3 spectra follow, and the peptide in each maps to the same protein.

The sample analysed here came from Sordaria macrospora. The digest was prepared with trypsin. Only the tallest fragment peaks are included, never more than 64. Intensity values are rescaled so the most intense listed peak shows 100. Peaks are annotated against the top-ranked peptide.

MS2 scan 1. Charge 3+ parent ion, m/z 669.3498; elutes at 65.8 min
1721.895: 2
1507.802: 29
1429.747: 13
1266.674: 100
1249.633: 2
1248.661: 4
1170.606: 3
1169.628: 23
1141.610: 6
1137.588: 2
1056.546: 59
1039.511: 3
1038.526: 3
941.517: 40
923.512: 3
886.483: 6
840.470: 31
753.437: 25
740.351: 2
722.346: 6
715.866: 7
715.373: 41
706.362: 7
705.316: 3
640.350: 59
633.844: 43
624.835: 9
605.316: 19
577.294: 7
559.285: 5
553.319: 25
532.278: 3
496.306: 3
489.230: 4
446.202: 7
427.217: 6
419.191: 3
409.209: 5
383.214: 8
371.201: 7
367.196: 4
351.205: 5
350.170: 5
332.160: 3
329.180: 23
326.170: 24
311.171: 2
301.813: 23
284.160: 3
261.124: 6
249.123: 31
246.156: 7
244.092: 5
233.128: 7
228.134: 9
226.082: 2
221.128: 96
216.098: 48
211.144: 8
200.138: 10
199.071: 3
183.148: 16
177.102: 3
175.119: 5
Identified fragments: y1 at 175.12 | y2 at 246.16 | y3 at 383.21 | y4 at 496.31 | y5 at 553.32 | y6 at 640.35 | y7 at 753.44 | y8 at 840.47 | y9 at 941.52 | y10 at 1056.55 | y11 at 1169.63 | y12 at 1266.67 | y12²⁺ at 633.84 | y13 at 1429.75 | y13²⁺ at 715.37 | b2 at 249.12 | b3 at 350.17 | b5 at 577.29 | b6 at 740.35 | y9-H2O at 923.51 | y10-H2O at 1038.53 | y10-NH3 at 1039.51 | y12-H2O at 1248.66 | y12-H2O²⁺ at 624.84 | y13-H2O²⁺ at 706.36 | b3-H2O at 332.16 | b4-H2O at 446.20 | b5-H2O at 559.29 | b6-H2O at 722.35 | a2 at 221.13 | int PL-CO at 183.15 | int NI-CO at 200.14 | int PL at 211.14 | int TN at 216.10 | int NI at 228.13 | int YP-CO at 233.13 | int YP at 261.12 | int TNI-H2O at 311.17 | int PLD at 326.17 | int TNI at 329.18 | int PLDT at 427.22 | int YPLD at 489.23
Best match: TFTNIYPLDTSLSGLHAR (very high)
Likely co-fragmented peptide: NEYGVFEITIPPTAPGTPAIPHHSK, 4+, precursor 669.10. Ions: b2 at 244.09 | y3 at 371.20 | y5 at 605.32 | y8 at 886.48 | y11 at 1141.61 | y15 at 1507.80

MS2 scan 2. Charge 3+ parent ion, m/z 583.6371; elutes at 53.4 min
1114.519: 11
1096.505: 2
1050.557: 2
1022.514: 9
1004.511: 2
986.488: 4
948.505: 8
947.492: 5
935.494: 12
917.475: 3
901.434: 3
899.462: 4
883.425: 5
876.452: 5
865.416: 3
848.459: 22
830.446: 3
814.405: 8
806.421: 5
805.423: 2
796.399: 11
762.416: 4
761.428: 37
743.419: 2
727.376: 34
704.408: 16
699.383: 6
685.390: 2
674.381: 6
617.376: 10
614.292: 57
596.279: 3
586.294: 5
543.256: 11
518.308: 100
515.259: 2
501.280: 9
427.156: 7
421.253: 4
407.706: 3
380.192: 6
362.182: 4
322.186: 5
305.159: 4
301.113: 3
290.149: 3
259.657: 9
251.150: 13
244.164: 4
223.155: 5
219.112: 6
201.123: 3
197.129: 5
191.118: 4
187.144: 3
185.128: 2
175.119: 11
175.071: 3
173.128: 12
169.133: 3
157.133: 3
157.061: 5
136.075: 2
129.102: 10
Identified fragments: y1 at 175.12 | y2 at 322.19 | y3 at 421.25 | y4 at 518.31 | y4²⁺ at 259.66 | y5 at 617.38 | y6 at 704.41 | y7 at 761.43 | y8 at 848.46 | y9 at 935.49 | y15²⁺ at 806.42 | b2 at 251.15 | b3 at 380.19 | b4 at 543.26 | b5 at 614.29 | b6 at 727.38 | b7 at 814.41 | b7²⁺ at 407.71 | b8 at 901.43 | y2-NH3 at 305.16 | y4-NH3 at 501.28 | y7-H2O at 743.42 | y8-H2O at 830.45 | y9-H2O at 917.48 | y10-H2O at 1004.51 | b3-H2O at 362.18 | b5-H2O at 596.28 | b7-H2O at 796.40 | b8-H2O at 883.43 | b11-H2O at 1114.52 | a2 at 223.16 | a4 at 515.26 | a5 at 586.29 | a6 at 699.38 | int SS-H2O at 157.06 | int AL-CO at 157.13 | int VP-CO at 169.13 | int LS-CO at 173.13 | int SS at 175.07 | int AL at 185.13 | int VP at 197.13 | int LS at 201.12 | Y immonium at 136.08
Best match: HLEYALSSSGSVPVFR (very high)

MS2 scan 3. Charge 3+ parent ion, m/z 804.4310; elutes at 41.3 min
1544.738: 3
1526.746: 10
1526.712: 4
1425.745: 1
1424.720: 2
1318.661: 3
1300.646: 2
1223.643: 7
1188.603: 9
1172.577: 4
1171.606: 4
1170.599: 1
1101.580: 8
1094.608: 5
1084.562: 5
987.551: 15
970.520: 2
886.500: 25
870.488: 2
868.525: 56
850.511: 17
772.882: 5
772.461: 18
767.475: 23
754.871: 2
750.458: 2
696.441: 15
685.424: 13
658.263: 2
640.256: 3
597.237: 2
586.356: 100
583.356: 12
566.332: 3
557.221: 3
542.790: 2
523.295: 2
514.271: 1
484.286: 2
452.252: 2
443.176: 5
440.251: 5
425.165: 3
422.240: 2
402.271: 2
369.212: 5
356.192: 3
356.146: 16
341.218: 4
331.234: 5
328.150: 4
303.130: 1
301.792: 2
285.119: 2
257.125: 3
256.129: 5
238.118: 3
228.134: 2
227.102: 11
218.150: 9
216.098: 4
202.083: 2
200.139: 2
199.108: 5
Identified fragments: y2 at 218.15 | y3 at 331.23 | y4 at 402.27 | y6 at 586.36 | y7 at 685.42 | y8 at 772.46 | y9 at 886.50 | y10 at 987.55 | y11 at 1101.58 | b4 at 484.29 | b5 at 583.36 | b6 at 696.44 | b7 at 767.48 | b8 at 868.53 | b10 at 1094.61 | b13 at 1424.72 | y2-H2O at 200.14 | y10-NH3 at 970.52 | y11-NH3 at 1084.56 | y11-NH3²⁺ at 542.79 | y12-H2O at 1170.60 | y12-NH3 at 1171.61 | y13-NH3 at 1300.65 | y15-NH3 at 1526.75 | b5-NH3 at 566.33 | b7-NH3 at 750.46 | b8-H2O at 850.51 | int TP at 199.11 | int SN at 202.08 | int NT at 216.10 | int PE at 227.10 | int VQ at 228.13 | int PSA-H2O at 238.12 | int PSA at 256.13 | int QQ at 257.13 | int SNT-H2O at 285.12 | int SNT at 303.13 | int TPE at 328.15 | int QVL at 341.22 | int PEE at 356.15 | int VQQ at 356.19 | int PSAL at 369.21 | int PSALA at 440.25 | int PEES at 443.18 | int PEESN at 557.22 | int PEESNT at 658.26
Best match: KVQQVLATPEESNTNSVPSALAK (very high)

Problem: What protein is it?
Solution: Glutathione synthetase (SMACR_05364, A0A8S8ZJJ5).

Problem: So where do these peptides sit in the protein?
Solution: HLEYALSSSGSVPVFR (240-255), KVQQVLATPEESNTNSVPSALAK (336-358), TFTNIYPLDTSLSGLHAR (373-390).

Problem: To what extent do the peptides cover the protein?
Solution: Coverage 11% (57/515 residues).